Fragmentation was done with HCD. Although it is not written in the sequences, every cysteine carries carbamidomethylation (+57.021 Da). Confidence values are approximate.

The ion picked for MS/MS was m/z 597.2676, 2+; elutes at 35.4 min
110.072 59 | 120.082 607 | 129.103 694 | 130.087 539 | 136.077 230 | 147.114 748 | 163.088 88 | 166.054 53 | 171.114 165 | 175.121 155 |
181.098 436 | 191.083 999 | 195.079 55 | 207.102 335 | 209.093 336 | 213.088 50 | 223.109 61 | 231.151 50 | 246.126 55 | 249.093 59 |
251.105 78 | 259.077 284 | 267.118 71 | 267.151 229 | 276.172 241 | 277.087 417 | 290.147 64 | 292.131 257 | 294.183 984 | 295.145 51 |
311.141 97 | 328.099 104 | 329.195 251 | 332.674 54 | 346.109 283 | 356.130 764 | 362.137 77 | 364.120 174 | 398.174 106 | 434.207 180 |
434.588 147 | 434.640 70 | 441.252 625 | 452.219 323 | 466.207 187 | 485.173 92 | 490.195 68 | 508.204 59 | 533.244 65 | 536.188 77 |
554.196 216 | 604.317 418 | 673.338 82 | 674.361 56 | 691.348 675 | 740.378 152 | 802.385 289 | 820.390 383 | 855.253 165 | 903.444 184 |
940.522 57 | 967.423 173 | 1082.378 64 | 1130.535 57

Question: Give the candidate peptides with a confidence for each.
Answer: EPM(ox)ESYFFK (99%)

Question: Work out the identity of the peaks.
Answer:
  120.082 immonium F
  129.103 y1-18
  130.087 y1-17
  136.077 immonium Y
  147.114 y1
  209.093 b2-18
  223.109 internal SY-28
  249.093 internal M(ox)E-28
  251.105 internal SY
  259.077 internal M(ox)E-18
  267.151 internal FF-28
  276.172 y2-18
  277.087 internal M(ox)E
  294.183 y2
  295.145 internal FF
  311.141 internal YF
  346.109 internal M(ox)ES-18
  356.130 b3-18
  364.120 internal M(ox)ES
  398.174 internal SYF
  441.252 y3
  485.173 b4-18
  604.317 y4
  673.338 y5-18
  691.348 y5
  802.385 y6-18
  820.390 y6
  967.423 y7

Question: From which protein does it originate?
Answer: Pleckstrin homology domain-containing family S member 1 (PLEKHS1, Q5SXH7), residues 249 to 257.

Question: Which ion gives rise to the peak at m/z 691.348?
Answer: m/z 691.348 is identified as y5, representing the last 5 residues (SYFFK), charge 1+.

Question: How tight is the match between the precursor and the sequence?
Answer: Compared with the calculated m/z (597.2628), the error amounts to +8.0 ppm.

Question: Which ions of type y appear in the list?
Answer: y1, y2, y3, y4, y5, y6 and y7.